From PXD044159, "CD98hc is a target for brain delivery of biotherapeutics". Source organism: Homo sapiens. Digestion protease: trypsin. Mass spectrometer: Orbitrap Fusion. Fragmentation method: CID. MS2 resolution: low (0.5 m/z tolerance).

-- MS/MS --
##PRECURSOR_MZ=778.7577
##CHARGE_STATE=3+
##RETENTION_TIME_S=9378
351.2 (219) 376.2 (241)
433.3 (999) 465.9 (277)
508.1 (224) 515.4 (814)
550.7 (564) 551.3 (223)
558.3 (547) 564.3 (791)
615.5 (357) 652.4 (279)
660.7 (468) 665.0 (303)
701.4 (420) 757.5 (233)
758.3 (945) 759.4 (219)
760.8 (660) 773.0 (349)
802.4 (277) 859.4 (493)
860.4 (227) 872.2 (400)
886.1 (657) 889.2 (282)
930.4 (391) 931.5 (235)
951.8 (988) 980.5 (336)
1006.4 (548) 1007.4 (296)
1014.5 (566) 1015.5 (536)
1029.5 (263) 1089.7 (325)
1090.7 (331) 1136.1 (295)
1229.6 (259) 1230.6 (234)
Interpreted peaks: y1 (376.2); y2 (433.3); y3 (564.3); y4 (701.4); y4(2+) (351.2); y5 (758.3); y6 (859.4); y7 (1006.4); y14(2+) (889.2); b3 (558.3); b5 (802.4); b6 (930.4); b6(2+) (465.9); b7 (1029.5); b8(2+) (550.7); b9 (1229.6); b9(2+) (615.5); b10(2+) (665.0); b14(2+) (886.1); b15(2+) (951.8); b16(2+) (980.5); parent-H2O(3+) (773.0); y5 M+1 (759.4); y6 M+1 (860.4); b6 M+1 (931.5); y7 M+1 (1007.4); b9 M+1 (1230.6)
Leading candidate: (tmt)-LSQPFQVAEVFTGHMGK(tmt)
Confidence: high
Competing matches: none in contention
Formula: C101[13C]8H170N24[15N]2O28S; Backbone bonds with an ion: 13 of 16; Protein match: ATP synthase F(1) complex subunit beta, mitochondrial (ATP5F1B, P06576); Location: 464-480; Protein's organism: Homo sapiens; Measured neutral mass: 2333.251 Da